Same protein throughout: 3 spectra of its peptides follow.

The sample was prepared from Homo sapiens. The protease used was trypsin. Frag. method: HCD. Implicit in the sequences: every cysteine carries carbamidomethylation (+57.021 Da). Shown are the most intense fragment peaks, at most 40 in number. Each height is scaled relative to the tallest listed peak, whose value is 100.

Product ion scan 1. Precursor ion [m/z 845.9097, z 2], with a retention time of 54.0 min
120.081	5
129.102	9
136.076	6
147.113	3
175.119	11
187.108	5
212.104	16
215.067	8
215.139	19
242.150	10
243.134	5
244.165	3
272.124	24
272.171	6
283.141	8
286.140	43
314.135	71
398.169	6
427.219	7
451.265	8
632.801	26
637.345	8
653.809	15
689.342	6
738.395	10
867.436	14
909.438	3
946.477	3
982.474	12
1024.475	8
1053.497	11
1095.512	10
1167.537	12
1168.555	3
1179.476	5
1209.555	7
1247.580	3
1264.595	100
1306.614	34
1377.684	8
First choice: [+42.0106]-GDVLPNADETWYLR (confidence 99%)
Assignments:
- 1264.595: y10
- 314.135: b3
- 286.140: a3
- 632.801: y10++
- 212.104: internal PN
- 867.436: y6
- 1167.537: y9
- 175.119: y1
- 1053.497: y8
- 738.395: y5
- 451.265: y3
- 637.345: y4
- 215.067: b2
- 1377.684: y11
- 283.141: internal PNA
- 427.219: b4
- 136.076: immonium Y
- 689.342: y11++
- 398.169: internal PNAD
- 1247.580: y10-NH3

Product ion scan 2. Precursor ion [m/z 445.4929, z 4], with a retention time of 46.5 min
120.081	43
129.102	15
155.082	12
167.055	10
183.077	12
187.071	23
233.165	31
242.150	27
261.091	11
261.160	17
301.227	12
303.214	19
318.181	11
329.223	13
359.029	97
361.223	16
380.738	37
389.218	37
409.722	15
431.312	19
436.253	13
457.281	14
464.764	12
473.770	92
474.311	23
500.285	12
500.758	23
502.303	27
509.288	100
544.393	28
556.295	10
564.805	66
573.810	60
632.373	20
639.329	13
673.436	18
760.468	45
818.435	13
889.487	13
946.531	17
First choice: FLAGLMEAGESELKRK (confidence 99%)
Assignments:
- 509.288: y9++
- 473.770: y8++
- 564.805: y10-H2O++
- 573.810: y10++
- 760.468: y6
- 120.081: immonium F
- 380.738: y6++
- 389.218: b4
- 233.165: a2
- 544.393: y4
- 502.303: b5
- 242.150: internal LAG
- 187.071: internal GE
- 474.311: a5
- 303.214: y2
- 431.312: y3
- 673.436: y5
- 261.160: b2
- 946.531: y8
- 361.223: a4
- 129.102: y1-H2O
- 639.329: y11++
- 436.253: y7-H2O++
- 500.285: y9-H2O++
- 464.764: y8-H2O++
- 261.091: internal ME

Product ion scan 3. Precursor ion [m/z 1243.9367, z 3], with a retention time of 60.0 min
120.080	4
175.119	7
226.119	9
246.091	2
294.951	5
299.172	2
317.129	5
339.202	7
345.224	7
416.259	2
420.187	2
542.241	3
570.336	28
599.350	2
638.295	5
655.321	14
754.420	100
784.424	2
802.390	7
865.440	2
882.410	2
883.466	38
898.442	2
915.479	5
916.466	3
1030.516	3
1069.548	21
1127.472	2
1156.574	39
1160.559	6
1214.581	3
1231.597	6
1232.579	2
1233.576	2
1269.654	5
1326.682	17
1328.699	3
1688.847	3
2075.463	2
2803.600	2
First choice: MNAPQIFLNMAYQGSDFLSFQGISWEPSPGAGIR (confidence 99%)
Assignments:
- 754.420: y8
- 1156.574: y11
- 883.466: y9
- 570.336: y6
- 1069.548: y10
- 1326.682: y13
- 655.321: b6
- 226.119: internal PQ
- 175.119: y1
- 802.390: b7
- 345.224: y3
- 339.202: internal PQI
- 1160.559: b10
- 1231.597: b11
- 317.129: b3
- 638.295: b6-NH3
- 1269.654: y12
- 915.479: b8
- 120.080: immonium F
- 542.241: b5
- 1688.847: y16
- 1214.581: b11-NH3
- 420.187: internal AYQG
- 246.091: b2
- 898.442: b8-NH3
- 416.259: y4
- 299.172: internal QGI

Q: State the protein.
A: T-cell surface glycoprotein CD1e, membrane-associated (CD1E, P15812).

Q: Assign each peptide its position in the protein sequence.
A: MNAPQIFLNMAYQGSDFLSFQGISWEPSPGAGIR (131-164), FLAGLMEAGESELKRK (193-208), GDVLPNADETWYLR (257-270).

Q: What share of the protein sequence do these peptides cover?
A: 64 of the 388 residues, or 16%.